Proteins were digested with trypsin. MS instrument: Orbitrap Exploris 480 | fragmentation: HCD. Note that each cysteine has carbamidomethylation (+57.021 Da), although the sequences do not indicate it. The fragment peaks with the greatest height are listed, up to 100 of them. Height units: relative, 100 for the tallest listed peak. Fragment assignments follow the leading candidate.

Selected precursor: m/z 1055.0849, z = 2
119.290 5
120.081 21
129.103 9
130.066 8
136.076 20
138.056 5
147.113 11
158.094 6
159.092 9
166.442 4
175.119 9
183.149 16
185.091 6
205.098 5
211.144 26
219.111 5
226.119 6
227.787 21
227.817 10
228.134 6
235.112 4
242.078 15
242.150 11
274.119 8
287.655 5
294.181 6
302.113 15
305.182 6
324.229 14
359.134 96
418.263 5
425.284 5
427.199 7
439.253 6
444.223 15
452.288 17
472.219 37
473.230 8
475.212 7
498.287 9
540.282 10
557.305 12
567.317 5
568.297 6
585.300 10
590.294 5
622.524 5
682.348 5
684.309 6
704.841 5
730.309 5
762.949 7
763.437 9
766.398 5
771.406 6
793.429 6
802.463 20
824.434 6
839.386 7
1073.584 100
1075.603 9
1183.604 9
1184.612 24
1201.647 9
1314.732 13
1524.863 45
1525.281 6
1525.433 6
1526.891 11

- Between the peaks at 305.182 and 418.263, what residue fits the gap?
  The match is leucine or isoleucine (L/I): gap 113.081, residue mass 113.084.

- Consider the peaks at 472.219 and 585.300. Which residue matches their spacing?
  Gap 113.081: leucine or isoleucine (L/I), residue mass 113.084.

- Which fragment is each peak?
  129.103 = y1-H2O, 147.113 = y1, 159.092 = imm. W, 183.149 = int. LP-CO, 185.091 = int. PS, 211.144 = int. LP, 226.119 = int. QP, 242.150 = int. LQ, 274.119 = a2, 302.113 = b2, 305.182 = y3, 324.229 = int. LLP, 359.134 = b3, 418.263 = y4, 444.223 = a4, 452.288 = int. PLLQ, 472.219 = b4, 557.305 = a5, 585.300 = b5, 682.348 = b6, 802.463 = y8, 1073.584 = y11, 1184.612 = y12-NH3, 1201.647 = y12, 1314.732 = y13, 1524.863 = y15

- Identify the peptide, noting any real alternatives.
  DWGLLPLLQPSSPSSLLSAK, very high

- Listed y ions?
  y1, y3, y4, y8, y11, y12, y13 and y15.

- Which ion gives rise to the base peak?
  m/z 1073.584 represents y11, namely the last 11 residues (PSSPSSLLSAK), charge 1+.

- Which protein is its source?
  Speckle targeted PIP5K1A-regulated poly(A) polymerase (Tut1, Q8R3F9), residues 591 to 610.

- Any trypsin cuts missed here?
  It has none.